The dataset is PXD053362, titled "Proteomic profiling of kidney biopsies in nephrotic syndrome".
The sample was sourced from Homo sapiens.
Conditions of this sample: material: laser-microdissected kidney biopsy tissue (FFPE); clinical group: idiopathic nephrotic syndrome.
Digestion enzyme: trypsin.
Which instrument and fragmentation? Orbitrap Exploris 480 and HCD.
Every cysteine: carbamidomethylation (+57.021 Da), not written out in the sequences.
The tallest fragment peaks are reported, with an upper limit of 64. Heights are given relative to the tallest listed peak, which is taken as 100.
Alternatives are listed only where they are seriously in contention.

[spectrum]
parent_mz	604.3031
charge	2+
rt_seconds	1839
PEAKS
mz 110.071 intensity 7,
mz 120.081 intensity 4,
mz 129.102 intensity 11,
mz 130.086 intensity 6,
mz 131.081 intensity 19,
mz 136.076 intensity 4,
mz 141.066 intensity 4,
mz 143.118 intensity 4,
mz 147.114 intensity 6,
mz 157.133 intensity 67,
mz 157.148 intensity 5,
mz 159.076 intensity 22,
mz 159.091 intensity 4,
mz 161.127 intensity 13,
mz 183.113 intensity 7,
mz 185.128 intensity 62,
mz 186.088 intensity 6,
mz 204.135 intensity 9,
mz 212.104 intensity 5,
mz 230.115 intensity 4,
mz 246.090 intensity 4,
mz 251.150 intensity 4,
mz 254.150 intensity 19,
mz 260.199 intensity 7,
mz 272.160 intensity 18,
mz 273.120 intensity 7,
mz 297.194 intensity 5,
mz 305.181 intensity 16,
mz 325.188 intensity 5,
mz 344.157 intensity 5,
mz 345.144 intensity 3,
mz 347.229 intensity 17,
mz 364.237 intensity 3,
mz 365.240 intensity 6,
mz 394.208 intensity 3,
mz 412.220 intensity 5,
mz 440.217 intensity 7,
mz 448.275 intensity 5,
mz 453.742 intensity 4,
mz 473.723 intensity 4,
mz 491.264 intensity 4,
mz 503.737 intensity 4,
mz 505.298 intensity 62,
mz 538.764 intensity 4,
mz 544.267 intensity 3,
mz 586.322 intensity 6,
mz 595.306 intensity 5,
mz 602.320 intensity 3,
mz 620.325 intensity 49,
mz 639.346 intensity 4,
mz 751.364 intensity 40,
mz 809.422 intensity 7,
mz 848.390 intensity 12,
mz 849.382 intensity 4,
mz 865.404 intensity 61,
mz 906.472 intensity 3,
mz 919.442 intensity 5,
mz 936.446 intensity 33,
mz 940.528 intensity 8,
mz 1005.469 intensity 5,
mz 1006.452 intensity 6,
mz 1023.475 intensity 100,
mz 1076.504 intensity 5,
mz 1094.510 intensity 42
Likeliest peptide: unassigned
Observed mass: 1206.592 Da